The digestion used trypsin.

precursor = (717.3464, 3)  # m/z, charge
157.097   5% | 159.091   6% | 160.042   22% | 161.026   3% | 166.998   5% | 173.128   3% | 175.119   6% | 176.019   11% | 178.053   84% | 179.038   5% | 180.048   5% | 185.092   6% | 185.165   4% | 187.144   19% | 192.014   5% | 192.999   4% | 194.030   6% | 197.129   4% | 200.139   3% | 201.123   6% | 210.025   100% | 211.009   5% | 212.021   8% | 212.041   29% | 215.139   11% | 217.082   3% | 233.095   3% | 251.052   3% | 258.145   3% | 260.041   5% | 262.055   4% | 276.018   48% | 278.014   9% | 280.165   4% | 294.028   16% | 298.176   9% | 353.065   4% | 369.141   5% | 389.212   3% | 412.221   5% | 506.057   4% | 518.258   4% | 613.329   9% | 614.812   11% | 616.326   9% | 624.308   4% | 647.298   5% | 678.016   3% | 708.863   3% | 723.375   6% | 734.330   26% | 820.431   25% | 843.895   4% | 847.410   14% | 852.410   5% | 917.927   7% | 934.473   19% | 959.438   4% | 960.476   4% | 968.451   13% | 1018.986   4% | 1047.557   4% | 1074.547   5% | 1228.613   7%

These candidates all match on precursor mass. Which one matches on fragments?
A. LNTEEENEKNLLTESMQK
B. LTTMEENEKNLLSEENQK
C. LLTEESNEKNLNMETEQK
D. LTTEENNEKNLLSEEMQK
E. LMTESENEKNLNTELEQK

B. Matched ions (b and y): 1 for A, 13 for B, 1 for C, 4 for D and 1 for E.

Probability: 0.99
Labelled peaks:
187.144 → a2
197.129 → b2-H2O
215.139 → b2
258.145 → y2-NH3
298.176 → b3-H2O
389.212 → y3
518.258 → y4
647.298 → y5
708.863 → b12²⁺
723.375 → y12²⁺
734.330 → y6
843.895 → y14-NH3²⁺
847.410 → y7
852.410 → y14²⁺
917.927 → y15²⁺
959.438 → y16-H2O²⁺
968.451 → y16²⁺
1018.986 → y17²⁺
1074.547 → y9